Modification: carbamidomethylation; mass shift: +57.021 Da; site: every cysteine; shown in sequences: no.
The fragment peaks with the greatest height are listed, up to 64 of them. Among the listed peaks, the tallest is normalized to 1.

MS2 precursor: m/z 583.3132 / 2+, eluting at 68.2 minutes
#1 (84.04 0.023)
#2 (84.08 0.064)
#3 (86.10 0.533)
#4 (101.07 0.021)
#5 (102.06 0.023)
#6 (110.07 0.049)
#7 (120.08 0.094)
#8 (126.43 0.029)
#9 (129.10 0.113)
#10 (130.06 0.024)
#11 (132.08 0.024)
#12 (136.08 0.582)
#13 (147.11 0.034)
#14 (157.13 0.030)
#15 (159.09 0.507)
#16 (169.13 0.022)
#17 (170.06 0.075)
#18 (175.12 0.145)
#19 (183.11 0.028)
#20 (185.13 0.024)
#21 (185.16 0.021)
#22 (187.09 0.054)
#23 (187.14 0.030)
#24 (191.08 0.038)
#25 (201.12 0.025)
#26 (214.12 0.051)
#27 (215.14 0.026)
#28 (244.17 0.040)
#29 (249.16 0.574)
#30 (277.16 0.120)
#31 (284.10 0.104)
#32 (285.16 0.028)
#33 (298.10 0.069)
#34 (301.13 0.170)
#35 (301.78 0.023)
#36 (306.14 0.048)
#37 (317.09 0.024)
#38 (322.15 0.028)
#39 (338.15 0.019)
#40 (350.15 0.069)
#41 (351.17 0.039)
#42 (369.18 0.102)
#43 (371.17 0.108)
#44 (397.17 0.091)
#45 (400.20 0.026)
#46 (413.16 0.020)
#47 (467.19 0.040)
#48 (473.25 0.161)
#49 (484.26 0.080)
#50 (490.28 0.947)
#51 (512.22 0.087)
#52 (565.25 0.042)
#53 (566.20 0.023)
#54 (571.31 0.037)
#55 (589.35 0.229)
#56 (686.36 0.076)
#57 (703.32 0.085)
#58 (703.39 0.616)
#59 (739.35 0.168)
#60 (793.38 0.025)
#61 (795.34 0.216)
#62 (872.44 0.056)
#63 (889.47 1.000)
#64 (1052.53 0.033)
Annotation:
- 175.12: y1 +R
- 490.28: y4 +PAF
- 589.35: y5 +V
- 703.39: y6 +N
- 889.47: y7 +W
- 1052.53: y8 +Y
- 277.16: b2 +LY
- 473.25: y4-NH3
- 686.36: y6-NH3
- 872.44: y7-NH3
- 249.16: a2
- 214.12: int NV
- 301.13: int WN
- 350.15: int YW
- 400.20: int WNV
- 86.10: imm(L/I)
- 120.08: imm(F)
- 136.08: imm(Y)
- 159.09: imm(W)
Likeliest peptide: LYWNVPAFR, probability 99%
PTMs: none; Molecular formula: C58H80N14O12; Theoretical neutral mass: 1164.6080 Da; Explained intensity: 72%; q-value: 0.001; Organism: Sordaria macrospora; Observed mass: 1164.612 Da; Peptide ends: one end was not made by the enzyme; Residues the ladder does not order: P6-F8

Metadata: In terms of species, the sample is from Sordaria macrospora. The sample: strain: R19027 (wild type); genotype: wild type; genome: PRJNA391581; material: mycelium; time: 7 days; medium: BMM liquid medium; method: trypsin digestion, pH 8. The sample was digested using trypsin.